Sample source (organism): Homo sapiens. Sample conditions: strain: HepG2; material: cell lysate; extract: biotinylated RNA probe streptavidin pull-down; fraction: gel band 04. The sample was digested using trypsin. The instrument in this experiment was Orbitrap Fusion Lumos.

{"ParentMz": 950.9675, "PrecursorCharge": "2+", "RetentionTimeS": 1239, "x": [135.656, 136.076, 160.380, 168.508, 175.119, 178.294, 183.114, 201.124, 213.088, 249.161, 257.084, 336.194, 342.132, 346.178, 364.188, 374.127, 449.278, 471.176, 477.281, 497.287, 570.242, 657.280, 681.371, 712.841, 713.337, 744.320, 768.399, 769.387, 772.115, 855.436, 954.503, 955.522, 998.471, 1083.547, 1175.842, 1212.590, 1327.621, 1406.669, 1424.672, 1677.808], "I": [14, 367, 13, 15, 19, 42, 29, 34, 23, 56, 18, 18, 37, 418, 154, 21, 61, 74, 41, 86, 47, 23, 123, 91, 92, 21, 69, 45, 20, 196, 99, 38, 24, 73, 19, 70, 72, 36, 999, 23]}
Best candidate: ISYIPDEEVSSPSPPQR
Match confidence: 99%
Formula: C83H129N21O30 | Precursor error: -0.5 ppm | Explained intensity: 89% | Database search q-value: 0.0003 | Protein: Insulin-like growth factor 2 mRNA-binding protein 2 (IGF2BP2, Q9Y6M1) | Location: 152-168 | Taxon: Homo sapiens | Neutral mass: 1899.920 Da | Order not fixed by the main ion series: I1-S2, P12-S13, P14-Q16
Ions assigned: 175.119 (y1 +R); 497.287 (y4 +PPQ); 681.371 (y6 +PS); 768.399 (y7 +S); 855.436 (y8 +S); 954.503 (y9 +V); 1083.547 (y10 +E); 1212.590 (y11 +E); 1327.621 (y12 +D); 1424.672 (y13 +P); 712.841 (y13^2); 769.387 (y14^2 +I); 201.124 (b2 +IS); 364.188 (b3 +Y); 1406.669 (y13-H2O); 183.114 (b2-H2O); 346.178 (b3-H2O); 336.194 (a3); 213.088 (PD internal); 342.132 (PDE internal); 471.176 (PDEE internal); 570.242 (PDEEV internal); 657.280 (PDEEVS internal); 136.076 (imm Y); 713.337 (y13^2 isotope)